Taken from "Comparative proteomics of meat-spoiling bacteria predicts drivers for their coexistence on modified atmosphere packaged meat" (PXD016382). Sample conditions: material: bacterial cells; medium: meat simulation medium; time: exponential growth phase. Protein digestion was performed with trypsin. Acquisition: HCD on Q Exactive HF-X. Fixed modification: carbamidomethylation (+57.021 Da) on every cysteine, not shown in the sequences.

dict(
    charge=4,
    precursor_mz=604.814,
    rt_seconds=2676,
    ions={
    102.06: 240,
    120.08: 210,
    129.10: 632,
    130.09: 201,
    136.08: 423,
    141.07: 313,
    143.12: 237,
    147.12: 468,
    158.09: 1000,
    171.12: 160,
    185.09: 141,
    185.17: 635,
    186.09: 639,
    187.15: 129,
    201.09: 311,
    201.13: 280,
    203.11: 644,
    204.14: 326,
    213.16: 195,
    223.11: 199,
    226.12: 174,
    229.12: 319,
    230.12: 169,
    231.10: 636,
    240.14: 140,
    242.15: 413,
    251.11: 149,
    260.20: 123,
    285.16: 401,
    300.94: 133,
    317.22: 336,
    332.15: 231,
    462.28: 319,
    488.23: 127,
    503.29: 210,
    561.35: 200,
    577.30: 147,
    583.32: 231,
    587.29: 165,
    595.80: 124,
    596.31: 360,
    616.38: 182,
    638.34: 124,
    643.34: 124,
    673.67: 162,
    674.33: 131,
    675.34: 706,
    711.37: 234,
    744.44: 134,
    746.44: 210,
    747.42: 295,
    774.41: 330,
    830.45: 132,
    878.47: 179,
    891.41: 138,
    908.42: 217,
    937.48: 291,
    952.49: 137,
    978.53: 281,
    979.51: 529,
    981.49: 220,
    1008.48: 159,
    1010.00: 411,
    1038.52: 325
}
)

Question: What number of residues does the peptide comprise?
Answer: The peptide is 23 residues long.

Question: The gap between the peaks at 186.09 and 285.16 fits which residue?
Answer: The separation is 99.07, consistent with valine (V) at residue mass 99.07.

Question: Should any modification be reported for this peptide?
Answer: No, nothing to report.

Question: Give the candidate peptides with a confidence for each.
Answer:
#1 NAVIDEDSKVGHLTYVGDADLGK, probability 0.99

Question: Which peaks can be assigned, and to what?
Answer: 102.06 [imm. E] | 129.10 [y1-H2O] | 130.09 [y1-NH3] | 136.08 [imm. Y] | 147.12 [y1] | 158.09 [a2] | 186.09 [b2] | 204.14 [y2] | 285.16 [b3] | 317.22 [y3] | 503.29 [y5] | 673.67 [y19^3] | 675.34 [y7] | 711.37 [y20^3] | 774.41 [y8] | 830.45 [y16^2] | 937.48 [y9] | 952.49 [y18^2] | 1010.00 [y19^2] | 1038.52 [y10]